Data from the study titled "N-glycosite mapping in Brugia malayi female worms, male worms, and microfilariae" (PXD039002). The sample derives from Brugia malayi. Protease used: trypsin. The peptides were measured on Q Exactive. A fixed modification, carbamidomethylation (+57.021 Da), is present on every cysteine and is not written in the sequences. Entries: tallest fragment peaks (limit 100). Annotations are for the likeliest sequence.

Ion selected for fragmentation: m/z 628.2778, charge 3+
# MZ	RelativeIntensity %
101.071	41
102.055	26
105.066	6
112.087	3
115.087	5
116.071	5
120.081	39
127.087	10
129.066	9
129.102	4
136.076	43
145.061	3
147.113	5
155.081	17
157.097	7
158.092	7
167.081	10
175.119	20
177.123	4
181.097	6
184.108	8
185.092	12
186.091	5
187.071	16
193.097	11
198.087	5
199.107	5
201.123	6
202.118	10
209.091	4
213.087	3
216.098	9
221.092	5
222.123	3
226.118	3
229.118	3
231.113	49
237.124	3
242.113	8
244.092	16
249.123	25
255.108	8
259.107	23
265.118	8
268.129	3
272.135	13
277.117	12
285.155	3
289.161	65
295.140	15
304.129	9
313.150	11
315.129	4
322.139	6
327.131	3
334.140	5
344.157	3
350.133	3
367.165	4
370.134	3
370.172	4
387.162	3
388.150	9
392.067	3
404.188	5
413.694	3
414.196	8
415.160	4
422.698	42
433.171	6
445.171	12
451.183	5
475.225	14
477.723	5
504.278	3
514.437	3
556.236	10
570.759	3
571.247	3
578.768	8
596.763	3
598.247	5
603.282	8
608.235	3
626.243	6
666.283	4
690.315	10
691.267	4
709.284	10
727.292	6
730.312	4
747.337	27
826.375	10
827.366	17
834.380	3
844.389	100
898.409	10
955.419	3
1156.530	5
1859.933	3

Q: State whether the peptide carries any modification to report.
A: The answer is no.

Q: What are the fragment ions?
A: y1 (175.12); y2 (289.16); y3 (404.19); y4 (475.23); y5 (603.28); y6 (690.32); y7 (747.34); y8 (844.39); y8^2 (422.70); y11 (1156.53); y11^2 (578.77); b2 (277.12); b5 (626.24); b6 (727.29); y1-NH3 (158.09); y2-NH3 (272.14); y3-NH3 (387.16); y7-NH3 (730.31); y8-H2O (826.38); y8-NH3 (827.37); y8-H2O^2 (413.69); y9-NH3 (955.42); y9-H2O^2 (477.72); b2-H2O (259.11); b3-H2O (388.15); b4-H2O (445.17); b5-H2O (608.24); b6-H2O (709.28); a1 (102.06); a2 (249.12); a5 (598.25); internal-PG-CO (127.09); internal-GS (145.06); internal-PG (155.08); internal-PS-CO (157.10); internal-PS-H2O (167.08); internal-TP-H2O (181.10); internal-PS (185.09); internal-EG (187.07); internal-GY-CO (193.10); internal-SQ-H2O (198.09); internal-TP (199.11); internal-SQ (216.10); internal-GY (221.09); internal-QP (226.12); internal-YT-CO (237.12); internal-PGS (242.11); internal-YT (265.12); internal-PSQ-H2O (295.14); internal-GYT-H2O (304.13); internal-PSQ (313.15); internal-QAD (315.13); internal-GYT (322.14); internal-FEG (334.14); internal-GSQA (344.16); internal-EGY (350.13); internal-SQPG (370.17); internal-TPSQ (414.20); internal-EGYT (451.18); internal-PGSQAD (556.24); imm(Q) (101.07); imm(R-NH3) (112.09); imm(F) (120.08); imm(Y) (136.08)

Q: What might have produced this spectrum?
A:
1) EFEGYTPSQPGSQADNR: 0.99

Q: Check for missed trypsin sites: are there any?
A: No.

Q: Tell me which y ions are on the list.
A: y1, y2, y3, y4, y5, y6, y7, y8 and y11.